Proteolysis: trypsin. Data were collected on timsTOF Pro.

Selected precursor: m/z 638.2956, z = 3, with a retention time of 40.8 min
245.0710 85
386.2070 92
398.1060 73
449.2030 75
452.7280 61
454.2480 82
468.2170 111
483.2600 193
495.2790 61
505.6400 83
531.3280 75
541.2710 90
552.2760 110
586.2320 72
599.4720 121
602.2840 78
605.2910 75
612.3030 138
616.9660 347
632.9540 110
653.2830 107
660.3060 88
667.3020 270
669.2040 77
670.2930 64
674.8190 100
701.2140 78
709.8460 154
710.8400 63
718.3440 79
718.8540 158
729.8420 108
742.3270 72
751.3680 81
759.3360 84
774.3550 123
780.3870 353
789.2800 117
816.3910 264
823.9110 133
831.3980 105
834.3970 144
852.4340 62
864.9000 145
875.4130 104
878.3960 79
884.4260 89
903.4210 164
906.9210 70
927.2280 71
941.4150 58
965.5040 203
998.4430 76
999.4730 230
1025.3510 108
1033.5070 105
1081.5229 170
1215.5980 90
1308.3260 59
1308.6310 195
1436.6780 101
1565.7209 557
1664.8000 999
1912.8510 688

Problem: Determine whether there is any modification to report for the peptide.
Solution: Yes. To report: oxidation on M2.

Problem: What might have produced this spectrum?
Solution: TM(ox)VEQVEDGKIDTFER
Match probability: 0.99
Close rivals: none

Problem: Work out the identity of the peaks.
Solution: y4 (552.2760), y5 +D (667.3020), y6 +I (780.3870), y8 +GK (965.5040), y8++ (483.2600), y10++ +ED (605.2910), y11 +V (1308.6310), y12 +Q (1436.6780), y12++ (718.8540), y13 +E (1565.7209), y14 +V (1664.8000), y12-H2O++ (709.8460), y13-H2O++ (774.3550), y14-H2O++ (823.9110), b9-CH4SO (941.4150), prec-CH4SO+++ (616.9660)

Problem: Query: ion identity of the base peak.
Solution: The peak at m/z 1664.8000 comes from y14, that is, the last 14 residues (VEQVEDGKIDTFER), charge 1+.

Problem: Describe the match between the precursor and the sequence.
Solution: Error in ppm: -12.2 (calculated m/z 638.3034).

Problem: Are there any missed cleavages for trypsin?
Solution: 1; cleavage was missed after K10.

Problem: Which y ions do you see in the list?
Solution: y4, y5, y6, y8, y10, y11, y12, y13 and y14.